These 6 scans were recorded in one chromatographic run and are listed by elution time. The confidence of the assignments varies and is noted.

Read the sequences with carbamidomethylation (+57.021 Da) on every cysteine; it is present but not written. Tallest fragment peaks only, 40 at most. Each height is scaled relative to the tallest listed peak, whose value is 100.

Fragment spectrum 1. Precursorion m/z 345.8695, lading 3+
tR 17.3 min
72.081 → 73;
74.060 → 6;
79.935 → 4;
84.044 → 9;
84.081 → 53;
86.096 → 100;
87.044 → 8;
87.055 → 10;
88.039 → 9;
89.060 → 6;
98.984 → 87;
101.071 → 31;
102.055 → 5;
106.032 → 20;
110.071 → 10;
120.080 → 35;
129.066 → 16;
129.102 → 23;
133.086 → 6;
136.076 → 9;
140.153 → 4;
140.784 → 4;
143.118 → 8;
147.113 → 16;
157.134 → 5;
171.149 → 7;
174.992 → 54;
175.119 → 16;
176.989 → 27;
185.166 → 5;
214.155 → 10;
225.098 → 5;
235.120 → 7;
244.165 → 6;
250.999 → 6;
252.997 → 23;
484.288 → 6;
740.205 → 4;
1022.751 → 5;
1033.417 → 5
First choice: none found

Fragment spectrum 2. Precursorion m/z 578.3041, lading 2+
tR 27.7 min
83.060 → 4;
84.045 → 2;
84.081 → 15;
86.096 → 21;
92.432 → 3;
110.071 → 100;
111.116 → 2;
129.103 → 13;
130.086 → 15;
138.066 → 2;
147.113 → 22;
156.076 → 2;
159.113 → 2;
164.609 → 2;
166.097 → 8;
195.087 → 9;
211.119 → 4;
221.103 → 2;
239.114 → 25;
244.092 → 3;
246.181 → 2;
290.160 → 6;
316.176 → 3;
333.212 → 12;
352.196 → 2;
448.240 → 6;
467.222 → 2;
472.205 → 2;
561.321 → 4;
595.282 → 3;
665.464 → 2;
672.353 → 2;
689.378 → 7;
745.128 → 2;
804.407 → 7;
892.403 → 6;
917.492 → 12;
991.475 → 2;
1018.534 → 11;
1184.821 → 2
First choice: HDKVDDLSKV (prob. 0.30); or HDKVDDISKV (prob. 0.30); or something unlisted (prob. 0.40)
These differ only by I and L, which have the same mass.
Annotation (top candidate):
83.060 → 4 n/a;
84.045 → 2 n/a;
84.081 → 15 imm K-NH3;
86.096 → 21 imm L/I;
92.432 → 3 n/a;
110.071 → 100 imm H;
111.116 → 2 n/a;
129.103 → 13 n/a;
130.086 → 15 n/a;
138.066 → 2 n/a;
147.113 → 22 n/a;
156.076 → 2 n/a;
159.113 → 2 n/a;
164.609 → 2 n/a;
166.097 → 8 n/a;
195.087 → 9 n/a;
211.119 → 4 n/a;
221.103 → 2 n/a;
239.114 → 25 n/a;
244.092 → 3 n/a;
246.181 → 2 y2;
290.160 → 6 n/a;
316.176 → 3 n/a;
333.212 → 12 y3;
352.196 → 2 n/a;
448.240 → 6 n/a;
467.222 → 2 n/a;
472.205 → 2 n/a;
561.321 → 4 y5;
595.282 → 3 b5;
665.464 → 2 n/a;
672.353 → 2 n/a;
689.378 → 7 n/a;
745.128 → 2 n/a;
804.407 → 7 n/a;
892.403 → 6 b8-H2O;
917.492 → 12 n/a;
991.475 → 2 n/a;
1018.534 → 11 y9;
1184.821 → 2 n/a

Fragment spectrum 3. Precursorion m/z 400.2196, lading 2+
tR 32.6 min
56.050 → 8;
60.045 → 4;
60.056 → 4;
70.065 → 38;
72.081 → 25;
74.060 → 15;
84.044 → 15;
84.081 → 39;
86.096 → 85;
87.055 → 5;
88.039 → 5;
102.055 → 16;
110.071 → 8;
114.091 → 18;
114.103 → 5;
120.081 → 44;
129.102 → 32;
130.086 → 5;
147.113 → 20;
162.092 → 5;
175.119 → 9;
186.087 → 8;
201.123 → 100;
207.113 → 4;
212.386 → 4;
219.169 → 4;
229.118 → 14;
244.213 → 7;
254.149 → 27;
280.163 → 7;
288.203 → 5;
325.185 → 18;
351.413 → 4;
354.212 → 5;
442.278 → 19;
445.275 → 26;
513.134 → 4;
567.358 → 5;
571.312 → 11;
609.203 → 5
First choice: not identified

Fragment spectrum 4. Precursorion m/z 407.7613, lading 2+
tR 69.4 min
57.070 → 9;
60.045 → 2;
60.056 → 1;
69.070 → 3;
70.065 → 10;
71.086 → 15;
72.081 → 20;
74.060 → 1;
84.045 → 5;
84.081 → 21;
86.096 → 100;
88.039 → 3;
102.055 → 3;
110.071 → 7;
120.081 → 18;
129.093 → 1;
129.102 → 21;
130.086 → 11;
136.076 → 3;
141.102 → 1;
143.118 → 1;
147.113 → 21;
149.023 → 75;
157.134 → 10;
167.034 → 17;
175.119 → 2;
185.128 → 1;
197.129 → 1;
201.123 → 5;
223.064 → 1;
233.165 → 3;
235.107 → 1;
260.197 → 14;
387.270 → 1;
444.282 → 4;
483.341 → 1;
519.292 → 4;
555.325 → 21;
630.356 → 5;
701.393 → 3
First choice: unknown

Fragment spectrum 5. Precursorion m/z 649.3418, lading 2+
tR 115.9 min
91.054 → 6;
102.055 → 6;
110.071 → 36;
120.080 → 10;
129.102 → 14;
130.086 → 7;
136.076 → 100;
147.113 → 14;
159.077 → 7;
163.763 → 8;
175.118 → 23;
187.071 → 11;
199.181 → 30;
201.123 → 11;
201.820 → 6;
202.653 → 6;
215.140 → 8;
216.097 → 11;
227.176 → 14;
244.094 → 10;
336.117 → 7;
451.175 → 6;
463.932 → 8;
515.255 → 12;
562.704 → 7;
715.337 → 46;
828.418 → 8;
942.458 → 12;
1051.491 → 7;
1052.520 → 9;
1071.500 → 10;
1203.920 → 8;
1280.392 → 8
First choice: LLENIAENPER (prob. 0.98)
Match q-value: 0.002
Order not fixed by the main ion series: A6-E7, N8-E10
Annotation:
91.054 → 6 n/a;
102.055 → 6 imm E;
110.071 → 36 n/a;
120.080 → 10 n/a;
129.102 → 14 n/a;
130.086 → 7 n/a;
136.076 → 100 n/a;
147.113 → 14 n/a;
159.077 → 7 n/a;
163.763 → 8 n/a;
175.118 → 23 y1;
187.071 → 11 n/a;
199.181 → 30 a2;
201.123 → 11 n/a;
201.820 → 6 n/a;
202.653 → 6 n/a;
215.140 → 8 n/a;
216.097 → 11 n/a;
227.176 → 14 b2;
244.094 → 10 n/a;
336.117 → 7 n/a;
451.175 → 6 n/a;
463.932 → 8 n/a;
515.255 → 12 y4;
562.704 → 7 n/a;
715.337 → 46 y6;
828.418 → 8 y7;
942.458 → 12 y8;
1051.491 → 7 n/a;
1052.520 → 9 n/a;
1071.500 → 10 y9;
1203.920 → 8 n/a;
1280.392 → 8 n/a

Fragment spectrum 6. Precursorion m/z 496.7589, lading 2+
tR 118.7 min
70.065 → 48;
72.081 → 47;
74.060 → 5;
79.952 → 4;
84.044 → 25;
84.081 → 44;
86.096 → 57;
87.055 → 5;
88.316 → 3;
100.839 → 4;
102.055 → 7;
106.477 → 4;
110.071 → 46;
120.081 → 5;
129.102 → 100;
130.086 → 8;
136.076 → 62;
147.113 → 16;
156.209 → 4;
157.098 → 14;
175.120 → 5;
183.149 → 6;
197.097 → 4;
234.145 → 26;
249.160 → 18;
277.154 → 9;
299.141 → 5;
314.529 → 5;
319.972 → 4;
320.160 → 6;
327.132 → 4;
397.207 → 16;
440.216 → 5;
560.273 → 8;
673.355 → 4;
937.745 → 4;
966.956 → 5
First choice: GVYLYYSK (prob. 0.95)
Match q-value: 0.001
Order not fixed by the main ion series: G1-V2
Annotation:
70.065 → 48 n/a;
72.081 → 47 imm V;
74.060 → 5 n/a;
79.952 → 4 n/a;
84.044 → 25 n/a;
84.081 → 44 imm K-NH3;
86.096 → 57 imm L/I;
87.055 → 5 n/a;
88.316 → 3 n/a;
100.839 → 4 n/a;
102.055 → 7 n/a;
106.477 → 4 n/a;
110.071 → 46 n/a;
120.081 → 5 n/a;
129.102 → 100 a2;
130.086 → 8 y1-NH3;
136.076 → 62 imm Y;
147.113 → 16 y1;
156.209 → 4 n/a;
157.098 → 14 b2;
175.120 → 5 n/a;
183.149 → 6 n/a;
197.097 → 4 n/a;
234.145 → 26 y2;
249.160 → 18 internal-YL-CO;
277.154 → 9 internal-YL;
299.141 → 5 internal-YY-CO;
314.529 → 5 n/a;
319.972 → 4 n/a;
320.160 → 6 b3;
327.132 → 4 internal-YY;
397.207 → 16 y3;
440.216 → 5 internal-YLY;
560.273 → 8 y4;
673.355 → 4 y5;
937.745 → 4 n/a;
966.956 → 5 n/a

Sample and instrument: Conditions of this sample: organism: Helicobacter pylori. Digestion enzyme: trypsin.